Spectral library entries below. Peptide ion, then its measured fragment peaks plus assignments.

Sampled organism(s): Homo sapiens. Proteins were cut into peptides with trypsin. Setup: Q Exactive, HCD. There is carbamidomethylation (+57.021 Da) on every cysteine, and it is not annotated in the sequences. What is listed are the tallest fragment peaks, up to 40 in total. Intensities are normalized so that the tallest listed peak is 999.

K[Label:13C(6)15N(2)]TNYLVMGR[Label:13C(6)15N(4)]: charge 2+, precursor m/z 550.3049
108.1184 117
110.0714 87
120.0808 116
129.1021 159
136.0754 294 immonium Y
136.1118 51
137.1161 999
141.1016 54
147.1122 48
157.1332 108
158.1027 52
167.1032 54
175.1180 78
185.0552 62
185.1269 214 y1
187.1074 65
216.0974 72 internal TN
220.1550 55 b2-H2O
224.1240 49
235.1434 124
238.1632 65 b2
239.0938 102
242.1479 80 y2
278.1128 59 internal NY
355.1646 78
373.1880 150 y3
379.1603 82 internal TNY
391.1984 82 internal NYL
472.2556 276 y4
541.3000 123 prec-H2O^2
585.3391 308 y5
673.3281 51
748.4020 257 y6
836.3960 98
862.4451 593 y7
945.4807 92 y8-H2O
962.4929 48
963.4924 670 y8
974.4832 67
975.4714 57
Probability correct: 0.99

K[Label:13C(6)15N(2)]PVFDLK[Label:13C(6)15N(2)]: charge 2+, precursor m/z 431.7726
102.0552 74
108.1182 96
110.0715 590
120.0809 638 immonium F
129.1022 325
130.0863 169
136.0755 275
137.1034 324
137.1162 999 y1-H2O
147.1125 205
155.1268 529 y1
169.1331 415
175.1188 130
183.1488 88
185.1277 205
197.1283 387
201.1225 81
223.1547 142
233.1288 114
235.1167 79
244.1660 108
251.1495 100
263.1004 96
268.2105 581 y2
294.1815 114
315.2252 75 b3-H2O
362.1683 71 internal VFD
375.2335 115
383.2373 119 y3
434.2138 81
459.2219 490 internal PVFD
490.2630 106
530.3041 211 y4
577.3124 107
595.3314 129 b5
610.3920 112
629.3688 83 y5
653.3232 179
723.4700 114
726.4257 297 y6
Probability correct: 0.99

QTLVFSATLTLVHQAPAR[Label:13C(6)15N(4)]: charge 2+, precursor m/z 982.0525
101.0711 260 a1
110.0714 245 immonium H
120.0806 199 immonium F
129.1022 156
137.1160 140
184.1074 135
185.0913 177
185.1266 197 y1
201.1224 217
202.1186 135 a2
212.1025 511 b2-H2O
215.1381 207 internal TL
229.1170 160
230.1127 999 b2
300.1534 153
308.1588 186
314.2051 144 internal TLV
315.2025 180 a3
325.1856 615 b3-H2O
326.1667 173 b3-NH3
343.1971 739 b3
353.2159 383 y3
397.2440 237
424.2532 602 y4
425.2392 358 b4-NH3
442.2650 321 b4
552.3100 227 y5
689.3702 632 y6
788.4340 358 y7
901.5128 279 y8
973.5414 207 prec-NH3^2
1002.5679 559 y9
1080.5636 211
1115.6523 304 y10
1216.6975 641 y11
1287.7302 390 y12
1374.7660 879 y13
1521.8301 855 y14
1620.9106 169 y15
1621.8956 188
Probability correct: 0.99